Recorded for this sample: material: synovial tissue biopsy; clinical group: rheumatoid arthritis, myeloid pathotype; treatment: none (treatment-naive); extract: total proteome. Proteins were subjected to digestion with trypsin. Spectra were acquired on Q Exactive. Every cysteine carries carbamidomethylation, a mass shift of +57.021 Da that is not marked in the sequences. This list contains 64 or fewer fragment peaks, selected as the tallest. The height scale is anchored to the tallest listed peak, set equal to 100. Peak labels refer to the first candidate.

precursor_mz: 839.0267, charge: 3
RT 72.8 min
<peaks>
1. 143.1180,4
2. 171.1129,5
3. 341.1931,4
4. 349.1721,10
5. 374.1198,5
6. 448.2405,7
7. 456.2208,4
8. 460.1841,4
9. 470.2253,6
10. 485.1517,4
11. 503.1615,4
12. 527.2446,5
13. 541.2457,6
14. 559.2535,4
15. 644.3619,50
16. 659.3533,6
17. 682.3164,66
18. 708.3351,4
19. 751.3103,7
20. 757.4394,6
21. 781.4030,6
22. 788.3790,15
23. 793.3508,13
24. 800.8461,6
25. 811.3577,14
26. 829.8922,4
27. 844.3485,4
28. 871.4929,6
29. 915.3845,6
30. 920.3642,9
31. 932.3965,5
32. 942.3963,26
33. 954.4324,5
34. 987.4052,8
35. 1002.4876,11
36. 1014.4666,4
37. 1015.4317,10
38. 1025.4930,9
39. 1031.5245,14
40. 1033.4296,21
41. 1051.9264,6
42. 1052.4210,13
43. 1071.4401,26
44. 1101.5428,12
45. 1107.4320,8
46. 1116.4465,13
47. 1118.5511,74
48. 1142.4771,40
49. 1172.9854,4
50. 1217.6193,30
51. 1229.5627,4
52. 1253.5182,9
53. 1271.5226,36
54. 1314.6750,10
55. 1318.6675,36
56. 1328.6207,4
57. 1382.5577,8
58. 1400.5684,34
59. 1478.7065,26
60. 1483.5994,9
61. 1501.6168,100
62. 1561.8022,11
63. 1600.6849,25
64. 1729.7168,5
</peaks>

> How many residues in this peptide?
22 amino acid residues.

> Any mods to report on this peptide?
No modifications to list.

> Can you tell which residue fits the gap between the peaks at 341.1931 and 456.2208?
The spacing comes out at 115.0277. That corresponds to aspartate (D), residue mass 115.0269.

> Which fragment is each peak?
143.1180 (a2); 171.1129 (b2); 341.1931 (y3); 374.1198 (internal EED); 456.2208 (y4); 470.2253 (internal PEDK); 503.1615 (internal EEDE); 527.2446 (internal PEDKG); 682.3164 (y6); 751.3103 (y13++); 793.3508 (y7-H2O); 800.8461 (y14++); 811.3577 (y7); 915.3845 (b8); 942.3963 (y8); 987.4052 (y17++); 1014.4666 (b9); 1051.9264 (y18++); 1052.4210 (y18++ iso1); 1071.4401 (y9); 1107.4320 (y19-H2O++); 1116.4465 (y19++); 1142.4771 (y10); 1172.9854 (y20++); 1253.5182 (y11-H2O); 1271.5226 (y11); 1382.5577 (y12-H2O); 1400.5684 (y12); 1483.5994 (y13-H2O); 1501.6168 (y13); 1600.6849 (y14); 1729.7168 (y15)

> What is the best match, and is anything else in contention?
AVLEEDEEVTEEAEMEPEDKGH
Confidence: firm

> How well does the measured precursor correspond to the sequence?
theoretical_mz=839.0270; error=-0.4 ppm.

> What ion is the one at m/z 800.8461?
m/z 800.8461 corresponds to y14++, i.e. the last 14 residues (VTEEAEMEPEDKGH), charge 2+.

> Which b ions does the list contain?
b2, b8 and b9.

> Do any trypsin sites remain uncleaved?
1, on the C-terminal side of K20.